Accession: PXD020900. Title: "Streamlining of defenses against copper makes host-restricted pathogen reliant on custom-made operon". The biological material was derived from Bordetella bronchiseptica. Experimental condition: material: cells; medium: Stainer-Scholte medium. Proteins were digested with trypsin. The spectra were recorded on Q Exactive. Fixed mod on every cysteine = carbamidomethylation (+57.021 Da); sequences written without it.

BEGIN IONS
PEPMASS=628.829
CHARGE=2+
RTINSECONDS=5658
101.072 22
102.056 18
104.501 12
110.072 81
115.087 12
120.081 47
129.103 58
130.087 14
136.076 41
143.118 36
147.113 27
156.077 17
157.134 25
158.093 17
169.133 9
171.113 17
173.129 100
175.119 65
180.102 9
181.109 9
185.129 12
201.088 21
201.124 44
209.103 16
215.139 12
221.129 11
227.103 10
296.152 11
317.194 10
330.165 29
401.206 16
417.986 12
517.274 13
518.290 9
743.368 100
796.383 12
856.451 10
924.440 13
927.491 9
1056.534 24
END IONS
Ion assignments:
* 175.119 = y1 +R
* 317.194 = y3 +AA
* 517.274 = y5 +AE
* 743.368 = y7 +PE
* 856.451 = y8 +L
* 927.491 = y9 +A
* 1056.534 = y10 +E
* 201.124 = b2 +TV
* 330.165 = b3 +E
* 401.206 = b4 +A
* 158.093 = y1-NH3
* 173.129 = a2
* 157.134 = int. AL-CO
* 185.129 = int. AL
* 201.088 = int. EA
* 227.103 = int. PE
* 102.056 = E immonium
Rank 1: TVEALPEAEAAR [high]
Modifications: none
Elemental formula: C53H89N15O20
Calculated mass: 1255.6408 Da
Backbone bonds with an ion: 7 of 11
Order taken from the database: T1-V2, P6-E7, A8-E9